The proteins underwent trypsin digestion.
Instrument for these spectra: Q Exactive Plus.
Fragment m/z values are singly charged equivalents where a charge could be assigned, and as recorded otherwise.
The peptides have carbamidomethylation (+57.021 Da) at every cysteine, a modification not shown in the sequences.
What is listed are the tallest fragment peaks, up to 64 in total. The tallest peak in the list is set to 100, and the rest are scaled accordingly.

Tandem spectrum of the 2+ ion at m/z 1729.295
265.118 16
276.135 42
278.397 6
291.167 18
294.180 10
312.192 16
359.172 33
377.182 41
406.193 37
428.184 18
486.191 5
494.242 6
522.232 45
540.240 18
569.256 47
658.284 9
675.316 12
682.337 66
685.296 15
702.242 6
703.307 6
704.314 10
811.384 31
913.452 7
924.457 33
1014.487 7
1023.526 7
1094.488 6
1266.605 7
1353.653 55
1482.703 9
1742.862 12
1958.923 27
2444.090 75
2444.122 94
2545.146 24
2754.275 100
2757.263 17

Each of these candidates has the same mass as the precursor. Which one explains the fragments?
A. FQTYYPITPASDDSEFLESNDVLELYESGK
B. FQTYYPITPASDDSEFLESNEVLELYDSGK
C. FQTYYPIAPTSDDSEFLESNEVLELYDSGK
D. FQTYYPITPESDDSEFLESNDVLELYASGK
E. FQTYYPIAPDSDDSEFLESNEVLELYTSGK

B; FQTYYPITPASDDSEFLESNEVLELYDSGK.

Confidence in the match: very strong, 99%
Peak labels: y3+ +SGK = 291.167, y4+ +D = 406.193, y5+ +Y = 569.256, y6+ +L = 682.337, y7+ +E = 811.384, y8+ +L = 924.457, y9+ +V = 1023.526, y11+ +NE = 1266.605, y12+ +S = 1353.653, y13+ +E = 1482.703, y15+ +FL = 1742.862, y17+ +SE = 1958.923, y22+ = 2444.090, y23+ +T = 2545.146, b2+ +FQ = 276.135, b3+ +T = 377.182, b4+ +Y = 540.240, b5+ +Y = 703.307, b7+ +PI = 913.452, b8+ +T = 1014.487, b3-H2O+ = 359.172, b4-H2O+ = 522.232, b5-H2O+ = 685.296, a5+ = 675.316, internal TY = 265.118, internal PIT-H2O = 294.180, internal PIT = 312.192, internal TYY = 428.184